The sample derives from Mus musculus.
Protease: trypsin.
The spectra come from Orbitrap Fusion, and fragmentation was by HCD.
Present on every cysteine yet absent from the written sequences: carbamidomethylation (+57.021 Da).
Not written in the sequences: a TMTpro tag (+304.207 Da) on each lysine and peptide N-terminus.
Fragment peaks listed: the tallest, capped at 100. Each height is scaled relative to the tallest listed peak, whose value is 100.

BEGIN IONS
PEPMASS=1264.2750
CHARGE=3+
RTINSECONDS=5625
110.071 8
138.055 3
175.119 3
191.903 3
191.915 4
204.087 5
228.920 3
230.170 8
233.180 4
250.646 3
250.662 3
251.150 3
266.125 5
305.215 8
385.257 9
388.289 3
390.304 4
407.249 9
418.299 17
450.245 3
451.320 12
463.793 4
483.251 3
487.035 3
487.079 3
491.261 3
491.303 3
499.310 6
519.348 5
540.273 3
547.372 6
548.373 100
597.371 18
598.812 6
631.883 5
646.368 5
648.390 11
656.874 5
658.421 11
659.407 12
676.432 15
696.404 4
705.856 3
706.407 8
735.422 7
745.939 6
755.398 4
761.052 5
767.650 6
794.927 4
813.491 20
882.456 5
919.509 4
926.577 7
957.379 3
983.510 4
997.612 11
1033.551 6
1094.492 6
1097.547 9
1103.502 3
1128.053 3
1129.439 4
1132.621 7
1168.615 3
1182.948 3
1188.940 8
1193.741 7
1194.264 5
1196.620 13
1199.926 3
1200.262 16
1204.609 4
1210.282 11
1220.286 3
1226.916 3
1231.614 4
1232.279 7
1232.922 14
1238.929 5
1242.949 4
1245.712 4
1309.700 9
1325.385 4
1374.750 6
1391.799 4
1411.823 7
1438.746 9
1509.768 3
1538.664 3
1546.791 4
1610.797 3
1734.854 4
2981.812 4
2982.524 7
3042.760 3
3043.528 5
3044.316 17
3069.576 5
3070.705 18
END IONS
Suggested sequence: LTESM(ox)TNVLEGDSM(ox)DQDVES(ph)PVAIHQPK - confident, 99%
Molecular formula: C144[13C]14H259N36[15N]4O60PS2
Calculated mass: 3789.7975 Da
Error: +1.5 ppm
Share of listed intensity explained: 60%
Backbone bonds with an ion: 19 of 27
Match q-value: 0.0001
Source protein: G protein-activated inward rectifier potassium channel 2 (Kcnj6, P48542)
Measured neutral mass: 3789.803 Da
Order taken from the database: G11-D12, S13-D17, V18-S20, P21-V22
Annotation: 110.071: imm. H, 251.150: internal-IH, 266.125: internal-HQ, 305.215: intact tag, 390.304: a1, 407.249: y4²⁺, 418.299: b1, 450.245: internal-AIHQ, 451.320: y1, 463.793: y5²⁺, 499.310: y6²⁺, 519.348: b2, 548.373: y2, 597.371: y8²⁺, 631.883: y9-H3PO4²⁺, 646.368: internal-PVAIHQ, 648.390: b3, 658.421: y3-H2O, 659.407: y3-NH3, 676.432: y3, 696.404: y10-H3PO4²⁺, 735.422: b4, 745.939: y11-H3PO4²⁺, 794.927: y11²⁺, 813.491: y4, 882.456: b5, 919.509: b6-CH4SO, 926.577: y5, 983.510: b6, 997.612: y6, 1033.551: b7-CH4SO, 1097.547: b7, 1128.053: y18-H3PO4²⁺, 1132.621: b8-CH4SO, 1168.615: a8, 1193.741: y8, 1196.620: b8, 1231.614: precursor-H3PO4³⁺, 1242.949: precursor-CH4SO³⁺, 1245.712: b9-CH4SO, 1309.700: b9, 1374.750: b10-CH4SO, 1391.799: y10-H3PO4, 1438.746: b10, 1546.791: b12-CH4SO, 1610.797: b12